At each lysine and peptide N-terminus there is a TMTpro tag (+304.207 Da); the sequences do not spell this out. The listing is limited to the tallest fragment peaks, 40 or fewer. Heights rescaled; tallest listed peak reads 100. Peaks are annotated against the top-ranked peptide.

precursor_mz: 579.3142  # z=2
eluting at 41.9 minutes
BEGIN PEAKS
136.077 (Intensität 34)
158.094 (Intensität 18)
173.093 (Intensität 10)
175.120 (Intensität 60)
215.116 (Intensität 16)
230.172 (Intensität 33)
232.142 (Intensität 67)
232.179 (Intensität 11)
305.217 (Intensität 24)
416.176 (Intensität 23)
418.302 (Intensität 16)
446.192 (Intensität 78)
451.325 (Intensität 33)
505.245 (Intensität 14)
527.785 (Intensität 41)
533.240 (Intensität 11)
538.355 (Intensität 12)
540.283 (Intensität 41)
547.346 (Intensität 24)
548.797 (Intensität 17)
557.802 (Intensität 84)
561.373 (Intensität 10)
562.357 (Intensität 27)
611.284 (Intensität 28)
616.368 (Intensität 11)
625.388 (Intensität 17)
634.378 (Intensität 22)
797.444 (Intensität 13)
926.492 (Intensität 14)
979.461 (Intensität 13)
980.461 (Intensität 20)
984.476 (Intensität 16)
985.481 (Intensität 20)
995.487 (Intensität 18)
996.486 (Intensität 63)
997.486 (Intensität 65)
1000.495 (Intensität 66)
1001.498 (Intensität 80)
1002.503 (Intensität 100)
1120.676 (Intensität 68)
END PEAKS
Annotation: 175.120 (y1) | 232.142 (y2) | 611.284 (y5) | 418.302 (b1) | 547.346 (b2) | 634.378 (b3) | 797.444 (b4) | 926.492 (b5) | 158.094 (y1-NH3) | 215.116 (y2-NH3) | 616.368 (b3-H2O) | 136.077 (immonium Y) | 305.217 (cleaved tag)
Putative IDs:
#1 IESYEGR	firm
Mods: only the fixed ones; Molecular formula: C44[13C]7H81N11[15N]2O17; Error: +7.7 ppm; Share of listed intensity explained: 26%; Backbone bonds with an ion: 6 of 6; Species: Mus musculus; Neutral mass: 1156.614 Da

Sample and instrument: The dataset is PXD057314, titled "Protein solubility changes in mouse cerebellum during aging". Source organism: Mus musculus. Sample conditions: run type: fraction series; material: cerebellum; fraction: 42. Enzyme: trypsin. For these measurements the instrument was Orbitrap Exploris 480 and fragmentation was done by HCD.